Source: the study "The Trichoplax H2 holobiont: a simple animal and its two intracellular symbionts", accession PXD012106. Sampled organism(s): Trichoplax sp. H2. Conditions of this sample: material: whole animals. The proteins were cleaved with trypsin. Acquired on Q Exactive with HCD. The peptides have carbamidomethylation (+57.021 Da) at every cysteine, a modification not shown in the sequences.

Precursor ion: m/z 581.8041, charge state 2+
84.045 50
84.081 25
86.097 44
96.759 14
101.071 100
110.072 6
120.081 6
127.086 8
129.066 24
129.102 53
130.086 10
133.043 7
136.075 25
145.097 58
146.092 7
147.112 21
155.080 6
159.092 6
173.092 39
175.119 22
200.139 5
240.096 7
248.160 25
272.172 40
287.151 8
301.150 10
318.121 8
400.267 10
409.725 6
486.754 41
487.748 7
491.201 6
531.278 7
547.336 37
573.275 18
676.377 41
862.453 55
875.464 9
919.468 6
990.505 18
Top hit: TAQWEFKPR
Posterior probability: 99%
Modified residues: none | Molecular formula: C54H79N15O14 | Monoisotopic mass: 1161.5931 Da | Error: +0.5 ppm | Protein: H(+)-transporting two-sector ATPase (TRIADDRAFT_50246, B3RW75) | Observed mass: 1161.594 Da
Fragment matches: E-H2O immonium at 84.045, K-NH3 immonium at 84.081, Q immonium at 101.071, F immonium at 120.081, a2 at 145.097, b2-H2O at 155.080, W immonium at 159.092, b2 at 173.092, y1 at 175.119, y2 at 272.172, b3 at 301.150, y3 at 400.267, y7-H2O++ at 486.754, y8++ at 531.278, y4 at 547.336, y5 at 676.377, y6 at 862.453, y7 at 990.505